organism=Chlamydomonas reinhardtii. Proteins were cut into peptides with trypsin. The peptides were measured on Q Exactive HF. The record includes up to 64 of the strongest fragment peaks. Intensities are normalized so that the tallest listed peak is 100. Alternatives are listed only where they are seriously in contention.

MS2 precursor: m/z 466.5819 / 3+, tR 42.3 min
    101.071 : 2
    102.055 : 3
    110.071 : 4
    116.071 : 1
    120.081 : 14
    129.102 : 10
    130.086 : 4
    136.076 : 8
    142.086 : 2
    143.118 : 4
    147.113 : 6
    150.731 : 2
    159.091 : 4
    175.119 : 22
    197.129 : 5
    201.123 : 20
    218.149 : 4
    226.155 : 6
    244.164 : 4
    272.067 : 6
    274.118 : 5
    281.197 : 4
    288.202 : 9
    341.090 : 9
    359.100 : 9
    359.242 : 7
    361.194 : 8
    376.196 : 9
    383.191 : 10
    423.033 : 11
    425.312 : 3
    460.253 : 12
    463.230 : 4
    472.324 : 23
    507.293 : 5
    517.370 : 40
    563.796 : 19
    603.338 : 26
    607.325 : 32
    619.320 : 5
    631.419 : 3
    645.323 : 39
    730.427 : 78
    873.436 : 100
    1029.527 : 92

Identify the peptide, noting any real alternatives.
TVAPGVEVHFWR
Confidence: confident

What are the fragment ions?
175.119 [y1] | 361.194 [y2] | 645.323 [y4] | 873.436 [y6] | 1029.527 [y8] | 563.796 [y9++] | 376.196 [y9+++] | 201.123 [b2] | 507.293 [b6-H2O] | 244.164 [a3] | 383.191 [PGVE internal] | 619.320 [PGVEVH internal] | 102.055 [E immonium] | 110.071 [H immonium] | 120.081 [F immonium] | 159.091 [W immonium]